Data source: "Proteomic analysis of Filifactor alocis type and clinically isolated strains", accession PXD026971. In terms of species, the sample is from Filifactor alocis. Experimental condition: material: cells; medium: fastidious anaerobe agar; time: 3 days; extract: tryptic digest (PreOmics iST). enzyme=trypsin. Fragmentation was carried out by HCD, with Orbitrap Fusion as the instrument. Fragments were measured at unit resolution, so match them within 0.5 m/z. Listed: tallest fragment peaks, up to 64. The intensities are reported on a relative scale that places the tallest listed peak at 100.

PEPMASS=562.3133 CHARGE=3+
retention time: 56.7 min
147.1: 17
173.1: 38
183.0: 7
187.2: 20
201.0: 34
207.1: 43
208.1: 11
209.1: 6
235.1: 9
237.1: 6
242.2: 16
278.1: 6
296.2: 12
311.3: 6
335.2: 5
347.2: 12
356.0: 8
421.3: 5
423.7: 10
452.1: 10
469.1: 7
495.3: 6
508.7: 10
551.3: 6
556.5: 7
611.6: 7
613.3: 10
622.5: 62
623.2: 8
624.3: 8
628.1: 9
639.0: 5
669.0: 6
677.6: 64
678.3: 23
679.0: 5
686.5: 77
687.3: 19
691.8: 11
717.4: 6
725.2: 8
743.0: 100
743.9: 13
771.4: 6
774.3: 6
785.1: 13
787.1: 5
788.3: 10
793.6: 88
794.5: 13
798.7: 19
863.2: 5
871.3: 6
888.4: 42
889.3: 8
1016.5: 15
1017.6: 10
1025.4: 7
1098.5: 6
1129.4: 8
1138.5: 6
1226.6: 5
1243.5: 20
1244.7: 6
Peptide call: VTIQNLEVARVDAEK (prob. 0.99)
Mods: none
Mass error: +1.5 ppm
Share of listed intensity explained: 52%
Backbone bonds with an ion: 10 of 14
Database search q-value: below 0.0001
Organism: Filifactor alocis
Measured neutral mass: 1683.918 Da
Peak labels:
147.1,y1+
347.2,y3+
717.4,y6+
788.3,y7+
1016.5,y9+
508.7,y9++
1129.4,y10+
1243.5,y11+
622.5,y11++
686.5,y12++
743.0,y13++
793.6,y14++
201.0,b2+
771.4,y7-NH3+
1226.6,y11-NH3+
613.3,y11-H2O++
183.0,b2-H2O+
296.2,b3-H2O+
173.1,a2+
1017.6,y9+ 13C
1244.7,y11+ 13C